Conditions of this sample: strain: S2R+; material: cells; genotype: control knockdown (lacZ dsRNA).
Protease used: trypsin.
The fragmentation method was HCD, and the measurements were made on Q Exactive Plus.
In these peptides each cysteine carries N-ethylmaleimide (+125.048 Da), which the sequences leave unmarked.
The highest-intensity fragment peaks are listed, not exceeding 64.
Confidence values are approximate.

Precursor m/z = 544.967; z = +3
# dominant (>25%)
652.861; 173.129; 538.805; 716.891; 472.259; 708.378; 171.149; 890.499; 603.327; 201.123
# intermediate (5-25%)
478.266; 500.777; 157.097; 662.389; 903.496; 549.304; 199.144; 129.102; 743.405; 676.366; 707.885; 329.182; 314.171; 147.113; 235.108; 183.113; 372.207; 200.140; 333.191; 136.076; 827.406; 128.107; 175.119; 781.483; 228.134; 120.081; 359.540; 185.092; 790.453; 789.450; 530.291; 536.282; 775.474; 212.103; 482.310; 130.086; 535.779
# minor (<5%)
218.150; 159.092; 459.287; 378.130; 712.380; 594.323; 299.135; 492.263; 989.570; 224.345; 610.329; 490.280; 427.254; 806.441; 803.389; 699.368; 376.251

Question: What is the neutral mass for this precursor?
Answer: Using (m/z − 1.00728) × 3, the mass is 1631.879 Da.

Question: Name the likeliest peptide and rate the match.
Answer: SLQVEPCLRPLPR, probability 99%

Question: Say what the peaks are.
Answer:
175.12: y1
482.31: y4
376.25: y6^2+
490.28: y7^2+
538.81: y8^2+
603.33: y9^2+
652.86: y10^2+
716.89: y11^2+
201.12: b2
329.18: b3
530.29: y8-NH3^2+
594.32: y9-H2O^2+
707.89: y11-H2O^2+
708.38: y11-NH3^2+
183.11: b2-H2O
173.13: a2
200.14: internal QV-CO
228.13: internal QV
Probably co-isolated: VVDLLAPYAK, 2+, precursor 544.82. Ions: y1 147.11, b2 199.14, y2 218.15, b3 314.17, b4 427.25, y4 478.27, y5 549.30, y6 662.39, y7 775.47, y8 890.50, y9 989.57